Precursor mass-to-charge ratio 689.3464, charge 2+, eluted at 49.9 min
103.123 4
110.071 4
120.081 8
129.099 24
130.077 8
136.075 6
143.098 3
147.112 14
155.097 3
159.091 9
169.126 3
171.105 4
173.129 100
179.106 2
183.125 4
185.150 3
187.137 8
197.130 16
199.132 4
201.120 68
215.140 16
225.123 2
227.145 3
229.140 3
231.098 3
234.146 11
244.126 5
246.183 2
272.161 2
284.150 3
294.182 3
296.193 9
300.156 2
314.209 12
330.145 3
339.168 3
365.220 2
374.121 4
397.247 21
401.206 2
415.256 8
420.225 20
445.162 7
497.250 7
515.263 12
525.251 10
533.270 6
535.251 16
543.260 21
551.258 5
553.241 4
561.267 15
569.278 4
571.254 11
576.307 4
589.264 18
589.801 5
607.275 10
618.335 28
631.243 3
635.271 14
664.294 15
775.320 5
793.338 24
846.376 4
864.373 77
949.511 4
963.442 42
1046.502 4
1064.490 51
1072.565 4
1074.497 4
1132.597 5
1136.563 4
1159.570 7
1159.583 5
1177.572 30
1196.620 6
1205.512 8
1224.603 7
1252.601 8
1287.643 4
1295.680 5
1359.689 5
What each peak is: 147.112 = y1 +K | 234.146 = y2 +S | 420.225 = y3 +W | 535.251 = y4 +D | 664.294 = y5 +E | 793.338 = y6 +E | 864.373 = y7 +A | 963.442 = y8 +V | 1064.490 = y9 +T | 1177.572 = y10 +L | 201.120 = b2 +SI | 314.209 = b3 +L | 415.256 = b4 +T | 775.320 = y6-H2O | 1159.570 = y10-H2O | 397.247 = b4-H2O | 173.129 = a2 | 197.130 = int. LT-H2O | 215.140 = int. LT | 272.161 = int. TVA | 300.156 = int. VAE | 374.121 = int. EED | 401.206 = int. TVAE | 159.091 = imm(W)
Proposed sequence: SILTVAEEDWSK (very high, 99%)
Molecular formula: C61H96N14O22
Monoisotopic mass: 1376.6824 Da
Mass error: -3.0 ppm
Explained intensity: 60%
Bonds covered: 10 of 11
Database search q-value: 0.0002

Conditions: Proteins were proteolysed with trypsin.